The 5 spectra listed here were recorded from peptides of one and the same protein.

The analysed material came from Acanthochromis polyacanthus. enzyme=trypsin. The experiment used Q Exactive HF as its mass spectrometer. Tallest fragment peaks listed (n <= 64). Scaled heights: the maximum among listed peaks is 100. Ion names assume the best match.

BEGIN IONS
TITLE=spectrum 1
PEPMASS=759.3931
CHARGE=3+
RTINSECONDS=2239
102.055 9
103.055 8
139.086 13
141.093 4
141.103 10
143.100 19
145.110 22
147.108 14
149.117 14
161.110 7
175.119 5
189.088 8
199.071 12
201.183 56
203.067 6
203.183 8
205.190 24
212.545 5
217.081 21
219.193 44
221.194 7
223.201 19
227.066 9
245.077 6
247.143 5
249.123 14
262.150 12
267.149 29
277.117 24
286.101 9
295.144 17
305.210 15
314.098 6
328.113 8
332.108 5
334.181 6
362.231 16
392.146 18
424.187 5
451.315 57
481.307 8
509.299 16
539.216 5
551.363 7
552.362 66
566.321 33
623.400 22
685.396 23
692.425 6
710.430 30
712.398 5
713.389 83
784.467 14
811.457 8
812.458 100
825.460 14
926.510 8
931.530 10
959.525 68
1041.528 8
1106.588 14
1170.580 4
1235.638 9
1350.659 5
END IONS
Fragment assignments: {"812.458": "b5", "713.389": "b4", "959.525": "b6", "552.362": "y2", "451.315": "y1", "566.321": "b3", "710.430": "y4", "267.149": "internal FF-CO", "277.117": "internal FE", "685.396": "a4", "623.400": "y3", "217.081": "internal DT", "392.146": "internal FED", "295.144": "internal FF", "362.231": "b1", "509.299": "b2", "305.210": "whole tag", "249.123": "internal FE-CO", "825.460": "y5", "1106.588": "b7", "784.467": "a5", "199.071": "internal DT-H2O", "931.530": "a6", "1235.638": "b8", "102.055": "imm E", "227.066": "internal ED-H2O", "1041.528": "y7", "481.307": "a2", "189.088": "internal DT-CO", "926.510": "y6", "245.077": "internal ED", "203.067": "internal DS", "314.098": "internal DTD-H2O", "692.425": "y4-H2O", "1350.659": "b9", "332.108": "internal DTD", "247.143": "internal FV", "424.187": "internal FFE", "1170.580": "y8"}
First choice: (itraq8)-GFGFVFFEDTDSATK(itraq8)
Reliability: very high, 99%

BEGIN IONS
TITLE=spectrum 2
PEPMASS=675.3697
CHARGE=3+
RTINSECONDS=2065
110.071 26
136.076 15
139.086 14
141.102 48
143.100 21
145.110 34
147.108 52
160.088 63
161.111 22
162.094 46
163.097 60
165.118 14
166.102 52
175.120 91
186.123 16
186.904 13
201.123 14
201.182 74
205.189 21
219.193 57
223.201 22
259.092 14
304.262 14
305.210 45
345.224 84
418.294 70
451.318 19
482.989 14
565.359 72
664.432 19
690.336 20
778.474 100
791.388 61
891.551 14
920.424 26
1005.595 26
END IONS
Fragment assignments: {"778.474": "b5", "175.120": "y1", "345.224": "y3", "565.359": "b2", "418.294": "b1", "791.388": "y7", "305.210": "whole tag", "1005.595": "b7", "920.424": "y8", "690.336": "y6", "664.432": "b3", "891.551": "b6"}
First choice: (itraq8)-LFVGGLNVETTEDGLR
Reliability: very high, 99%

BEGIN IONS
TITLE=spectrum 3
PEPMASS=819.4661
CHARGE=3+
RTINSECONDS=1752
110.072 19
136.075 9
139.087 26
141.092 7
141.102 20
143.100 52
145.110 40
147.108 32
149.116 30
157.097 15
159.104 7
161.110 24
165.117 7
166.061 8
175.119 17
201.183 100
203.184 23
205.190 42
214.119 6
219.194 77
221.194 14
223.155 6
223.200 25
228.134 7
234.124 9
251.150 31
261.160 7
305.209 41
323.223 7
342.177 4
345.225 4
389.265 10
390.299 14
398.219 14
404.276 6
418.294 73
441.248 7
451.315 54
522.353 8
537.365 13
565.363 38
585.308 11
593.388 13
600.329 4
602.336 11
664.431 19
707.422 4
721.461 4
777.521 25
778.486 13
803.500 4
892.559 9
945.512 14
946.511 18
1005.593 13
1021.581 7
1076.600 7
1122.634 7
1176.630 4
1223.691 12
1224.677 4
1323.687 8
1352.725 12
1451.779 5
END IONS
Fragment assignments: {"418.294": "b1", "451.315": "y1", "305.209": "whole tag", "565.363": "b2", "777.521": "y4", "664.431": "b3", "946.511": "y15++", "390.299": "a1", "778.486": "b5", "1005.593": "b7", "537.365": "a2", "1352.725": "y9", "1223.691": "y8", "389.265": "y4++", "892.559": "y5", "228.134": "internal GGL", "1021.581": "y6", "1122.634": "y7", "214.119": "internal VGG", "1451.779": "y10", "721.461": "b4", "342.177": "internal GGLN"}
First choice: (itraq8)-LFVGGLNVETTEDGLRK(itraq8)
Reliability: very high, 99%

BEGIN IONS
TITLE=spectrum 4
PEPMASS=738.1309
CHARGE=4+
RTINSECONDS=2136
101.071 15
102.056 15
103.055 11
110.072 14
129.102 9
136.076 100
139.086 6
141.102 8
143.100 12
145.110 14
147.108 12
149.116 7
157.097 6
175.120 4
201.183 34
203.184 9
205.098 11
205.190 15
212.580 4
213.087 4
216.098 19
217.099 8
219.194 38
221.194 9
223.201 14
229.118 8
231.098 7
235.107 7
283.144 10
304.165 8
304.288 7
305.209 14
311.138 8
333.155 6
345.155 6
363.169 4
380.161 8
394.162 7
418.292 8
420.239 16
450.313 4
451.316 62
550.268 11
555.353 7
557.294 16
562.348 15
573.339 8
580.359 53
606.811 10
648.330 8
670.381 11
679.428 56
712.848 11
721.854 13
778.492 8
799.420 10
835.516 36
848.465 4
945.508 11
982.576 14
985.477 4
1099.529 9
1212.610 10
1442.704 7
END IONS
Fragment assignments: {"136.076": "imm Y", "451.316": "y1", "679.428": "y3", "580.359": "y2", "835.516": "y5", "216.098": "internal SQ", "557.294": "b2", "420.239": "b1", "562.348": "y2-H2O", "101.071": "imm Q", "102.056": "imm E", "305.209": "whole tag", "982.576": "y6", "110.072": "imm H", "721.854": "b10++", "670.381": "b3", "205.098": "internal FG", "712.848": "b10-H2O++", "550.268": "b7++", "1212.610": "b8", "799.420": "b4", "606.811": "b8++", "283.144": "internal YF-CO", "129.102": "internal GV-CO", "1099.529": "b7", "648.330": "b9-H2O++", "229.118": "internal VE", "304.165": "internal FGV", "778.492": "y4", "311.138": "internal YF", "235.107": "internal FS", "1442.704": "b10", "231.098": "internal TE", "394.162": "internal TEY", "333.155": "internal QFG", "157.097": "internal GV", "985.477": "b6", "213.087": "internal TE-H2O"}
First choice: (itraq8)-DHIEADNLTEYFSQFGVVEK(itraq8)
Reliability: very high, 99%

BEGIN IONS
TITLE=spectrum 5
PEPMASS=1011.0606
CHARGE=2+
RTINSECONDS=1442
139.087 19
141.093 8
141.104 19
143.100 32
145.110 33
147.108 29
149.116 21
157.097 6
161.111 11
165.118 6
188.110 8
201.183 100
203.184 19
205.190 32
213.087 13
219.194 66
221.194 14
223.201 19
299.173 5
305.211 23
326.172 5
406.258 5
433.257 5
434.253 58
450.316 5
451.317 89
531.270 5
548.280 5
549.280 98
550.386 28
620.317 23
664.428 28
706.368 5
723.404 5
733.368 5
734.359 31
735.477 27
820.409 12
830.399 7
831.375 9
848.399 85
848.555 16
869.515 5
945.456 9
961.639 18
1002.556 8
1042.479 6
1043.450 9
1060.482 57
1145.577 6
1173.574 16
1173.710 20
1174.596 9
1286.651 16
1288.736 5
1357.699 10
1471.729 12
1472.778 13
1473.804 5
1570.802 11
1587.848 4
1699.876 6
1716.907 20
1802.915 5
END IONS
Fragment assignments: {"549.280": "b2", "451.317": "y1", "848.399": "b5", "434.253": "b1", "1060.482": "b7", "734.359": "b4", "664.428": "y3", "550.386": "y2", "305.211": "whole tag", "620.317": "b3", "1173.710": "y8", "961.639": "y6", "1286.651": "b9", "848.555": "y5", "1173.574": "b8", "213.087": "internal PD", "820.409": "a5", "1471.729": "b11", "1570.802": "b12", "1357.699": "b10", "1043.450": "b7-NH3", "831.375": "b5-NH3", "945.456": "b6", "1002.556": "prec-NH3++", "830.399": "b5-H2O", "1145.577": "a8", "1042.479": "b7-H2O", "326.172": "internal PDI", "706.368": "a4", "531.270": "b2-H2O", "406.258": "a1", "299.173": "internal LAN", "1587.848": "y12"}
First choice: (itraq8)-EDANNPDILANVK(itraq8)
Reliability: very high, 99%

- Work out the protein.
  Heteroous nuclear ribonucleoprotein A0 (A0A3Q1ECW1).

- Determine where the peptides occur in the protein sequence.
  LFVGGLNVETTEDGLR (15-30), LFVGGLNVETTEDGLRK (15-31), EDANNPDILANVK (92-104), DHIEADNLTEYFSQFGVVEK (113-132), GFGFVFFEDTDSATK (146-160).

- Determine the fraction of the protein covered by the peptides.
  A total of 65 of 306 residues (21%).